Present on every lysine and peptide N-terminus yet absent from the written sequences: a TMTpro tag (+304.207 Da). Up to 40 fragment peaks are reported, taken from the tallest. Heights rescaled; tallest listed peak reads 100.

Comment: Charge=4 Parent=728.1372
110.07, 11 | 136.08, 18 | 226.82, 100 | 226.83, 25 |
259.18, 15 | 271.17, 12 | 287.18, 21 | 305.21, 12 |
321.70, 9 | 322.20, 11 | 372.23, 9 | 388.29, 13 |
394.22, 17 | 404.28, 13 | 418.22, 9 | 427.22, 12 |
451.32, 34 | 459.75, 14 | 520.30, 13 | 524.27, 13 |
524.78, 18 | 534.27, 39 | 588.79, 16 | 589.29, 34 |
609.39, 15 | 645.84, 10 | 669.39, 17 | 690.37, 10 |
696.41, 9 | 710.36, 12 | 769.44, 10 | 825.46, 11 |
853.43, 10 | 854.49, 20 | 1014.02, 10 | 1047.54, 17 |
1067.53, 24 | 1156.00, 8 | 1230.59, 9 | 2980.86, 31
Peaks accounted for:
| m/z | ion |
|---|---|
| 451.32 | y_1 |
| 609.39 | y_3 |
| 696.41 | y_4 |
| 404.28 | b_1 |
| 271.17 | b_2^2 |
| 321.70 | b_3^2 |
| 459.75 | b_5^2 |
| 1047.54 | b_6 |
| 524.27 | b_6^2 |
| 588.79 | b_7^2 |
| 110.07 | imm. H |
| 305.21 | intact tag |
Hits:
#1 VHTFEEEIEFVQGLNHSTGK [good, 90%]
Modified residues: only the fixed ones
Chemical formula: C118[13C]14H203N29[15N]4O40
Calculated monoisotopic mass: 2908.5216 Da
Cleavages seen: 9 of 19
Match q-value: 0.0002
Precursor neutral mass: 2908.520 Da
Order not shown by the fragments: F4-E5, I8-H16, T18-G19

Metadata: Protein cleavage by trypsin. Analysis was carried out on Orbitrap Fusion Lumos.